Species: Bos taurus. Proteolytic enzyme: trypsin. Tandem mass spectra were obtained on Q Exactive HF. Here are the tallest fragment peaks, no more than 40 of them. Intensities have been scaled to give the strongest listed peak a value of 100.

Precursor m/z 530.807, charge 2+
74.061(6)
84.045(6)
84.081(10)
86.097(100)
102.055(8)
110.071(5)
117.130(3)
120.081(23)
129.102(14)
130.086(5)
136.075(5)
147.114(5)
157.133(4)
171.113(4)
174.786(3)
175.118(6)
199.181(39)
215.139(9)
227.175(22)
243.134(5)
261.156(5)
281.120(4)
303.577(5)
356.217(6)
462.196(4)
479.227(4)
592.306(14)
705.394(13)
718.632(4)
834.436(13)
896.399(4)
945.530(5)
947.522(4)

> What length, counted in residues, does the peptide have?
The peptide has 8 residues.

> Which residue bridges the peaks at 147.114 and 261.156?
The distance between the peaks is 114.042, which fits the residue mass of asparagine (N), 114.043.

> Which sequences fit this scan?
LLELLW(+31.99)NK
Confidence in the match: very likely
Alternative assignments: nothing close

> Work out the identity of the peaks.
- immonium E-H2O, 84.05
- immonium K-NH3, 84.08
- immonium L/I, 86.10
- immonium E, 102.06
- y1-H2O, 129.10
- y1-NH3, 130.09
- y1, 147.11
- a2, 199.18
- internal-LE-CO, 215.14
- b2, 227.18
- internal-LE, 243.13
- y2, 261.16
- b3, 356.22
- y3-NH3, 462.20
- y3, 479.23
- y4, 592.31
- y5, 705.39
- y6, 834.44
- y7, 947.52

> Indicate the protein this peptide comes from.
COP9 signalosome complex subunit 5 (COPS5, A0AAA9T0R6), residues 237 to 244.

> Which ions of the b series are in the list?
b2 and b3.

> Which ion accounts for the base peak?
The ion observed at m/z 86.097 is immonium L/I. It represents the immonium ion of leucine or isoleucine.

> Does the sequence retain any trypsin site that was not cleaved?
No site was missed.